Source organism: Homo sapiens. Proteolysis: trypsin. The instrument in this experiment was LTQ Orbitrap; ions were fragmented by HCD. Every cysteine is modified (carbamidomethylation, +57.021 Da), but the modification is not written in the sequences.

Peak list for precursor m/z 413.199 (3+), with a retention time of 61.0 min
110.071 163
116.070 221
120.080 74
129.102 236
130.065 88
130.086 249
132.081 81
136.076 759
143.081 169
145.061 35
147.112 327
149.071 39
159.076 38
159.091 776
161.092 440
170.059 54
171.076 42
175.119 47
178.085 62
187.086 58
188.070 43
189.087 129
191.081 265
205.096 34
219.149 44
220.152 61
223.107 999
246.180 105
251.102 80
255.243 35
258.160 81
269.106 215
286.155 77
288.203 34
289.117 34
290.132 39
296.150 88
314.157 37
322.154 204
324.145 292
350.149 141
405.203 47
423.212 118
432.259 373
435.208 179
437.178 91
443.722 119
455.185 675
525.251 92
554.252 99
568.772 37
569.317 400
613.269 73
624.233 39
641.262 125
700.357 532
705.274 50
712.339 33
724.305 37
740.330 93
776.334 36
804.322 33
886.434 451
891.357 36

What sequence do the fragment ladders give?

The precursor at m/z 413.199 with charge 3+ has a neutral mass of 1236.575 Da.

y-ion series, C-terminus onward, starting at 19.018 (water plus a proton):
y1 147.112: +128.094 = K
y2 246.180: +99.068 = V
y3 432.259: +186.079 = W
y4 569.317: +137.058 = H
y5 700.357: +131.040 = M
y6 886.434: +186.077 = W
Between the last y ion and the whole peptide (MH+): 351.15 = an unread stretch

Putting the steps together: [gap 351.15]WMHWVK. This is not a full sequence.

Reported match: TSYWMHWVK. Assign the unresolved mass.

351.15 = TSY (calculated 351.143)
Calculated mass 1236.575 Da; observed 1236.575 Da.

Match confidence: almost certain
Ion assignments: 147.112 [y1]; 246.180 [y2]; 432.259 [y3]; 569.317 [y4]; 700.357 [y5]; 886.434 [y6]; 443.722 [y6^2]; 296.150 [y6^3]; 525.251 [y7^2]; 568.772 [y8^2]; 189.087 [b2]; 129.102 [y1-H2O]; 130.086 [y1-NH3]; 435.208 [y6-NH3^2]; 171.076 [b2-H2O]; 161.092 [a2]; 223.107 [int SY-CO]; 251.102 [int SY]; 258.160 [int WV-CO]; 269.106 [int MH]; 286.155 [int WV]; 322.154 [int YW-CO]; 324.145 [int HW]; 350.149 [int YW]; 423.212 [int HWV]; 437.178 [int SYW]; 455.185 [int WMH]; 554.252 [int MHWV]; 641.262 [int WMHW]; 110.071 [imm. H]; 136.076 [imm. Y]; 159.091 [imm. W]